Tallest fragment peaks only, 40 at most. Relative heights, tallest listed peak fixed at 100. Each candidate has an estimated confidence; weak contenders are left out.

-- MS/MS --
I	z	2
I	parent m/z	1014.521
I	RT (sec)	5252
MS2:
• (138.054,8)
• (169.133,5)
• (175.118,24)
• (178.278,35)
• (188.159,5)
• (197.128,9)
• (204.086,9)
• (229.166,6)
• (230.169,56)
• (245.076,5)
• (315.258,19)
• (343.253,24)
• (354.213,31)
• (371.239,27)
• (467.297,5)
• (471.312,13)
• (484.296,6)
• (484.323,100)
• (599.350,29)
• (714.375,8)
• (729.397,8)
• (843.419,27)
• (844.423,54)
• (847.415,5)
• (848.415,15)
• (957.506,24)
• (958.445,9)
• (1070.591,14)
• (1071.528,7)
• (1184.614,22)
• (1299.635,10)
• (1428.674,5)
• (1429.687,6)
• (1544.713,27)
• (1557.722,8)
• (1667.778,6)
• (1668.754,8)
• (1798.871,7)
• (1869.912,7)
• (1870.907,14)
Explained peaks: 175.118 (y1 +R), 371.239 (y3 +PV), 484.323 (y4 +I), 599.350 (y5 +D), 714.375 (y6 +D), 843.419 (y7 +E), 958.445 (y8 +D), 1071.528 (y9 +I), 1184.614 (y10 +L), 1299.635 (y11 +D), 1428.674 (y12 +E), 1557.722 (y13 +E), 343.253 (b1 +[+229.1629]-L), 471.312 (b2 +Q), 729.397 (b4 +EE), 844.423 (b5 +D), 957.506 (b6 +L), 1070.591 (b7 +I), 1429.687 (b10 +DED), 1544.713 (b11 +D), 354.213 (y3-17), 467.297 (y4-17), 1667.778 (y14-18), 1668.754 (y14-17), 315.258 (a1), 169.133 (int(PV-28)), 197.128 (int(PV)), 245.076 (int(ED)), 230.169 (tag ion)
Candidate peptides:
1. [+229.1629]-LQEEDLIDEDDIPVR	99%
PTMs: a TMT 6/10/11-plex tag on the N-terminus; Molecular formula: C84[13C]4H143N20[15N]O33; Theoretical neutral mass: 2027.0262 Da; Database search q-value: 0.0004; Termini: one end was not made by the enzyme; Order not shown by the fragments: P13-V14

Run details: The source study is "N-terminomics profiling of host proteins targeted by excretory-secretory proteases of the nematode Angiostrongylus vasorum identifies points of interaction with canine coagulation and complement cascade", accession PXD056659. Species in the dataset: Canis lupus familiaris and Angiostrongylus vasorum. Recorded for this sample: material: serum; health: healthy; tmt channels: Angiostrongylus vasorum ESP-treated and PBS control, 5 dogs each; extract: post-polymer N-terminal peptides (TAILS). Digestion was done with trypsin. Precursors were fragmented using HCD; instrument: Orbitrap Fusion Lumos.